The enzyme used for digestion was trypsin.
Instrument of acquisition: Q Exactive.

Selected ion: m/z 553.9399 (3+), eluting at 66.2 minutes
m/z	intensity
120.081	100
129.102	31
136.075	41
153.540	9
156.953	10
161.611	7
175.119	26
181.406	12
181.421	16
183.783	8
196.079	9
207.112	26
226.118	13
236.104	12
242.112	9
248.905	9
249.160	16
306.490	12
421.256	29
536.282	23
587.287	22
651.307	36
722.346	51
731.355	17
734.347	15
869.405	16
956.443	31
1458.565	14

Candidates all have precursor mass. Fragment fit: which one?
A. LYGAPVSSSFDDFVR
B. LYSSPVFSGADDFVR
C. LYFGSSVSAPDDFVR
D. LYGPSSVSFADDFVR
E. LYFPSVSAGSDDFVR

Answer: D
Count the b and y ions that match: 4 for A, 5 for B, 4 for C, 7 for D and 4 for E.

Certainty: 99%
Fragment assignments: 175.119 is y1, 421.256 is y3, 536.282 is y4, 651.307 is y5, 722.346 is y6, 869.405 is y7, 956.443 is y8, 587.287 is b6-H2O, 249.160 is a2, 242.112 is int. GPS, 120.081 is imm F, 136.075 is imm Y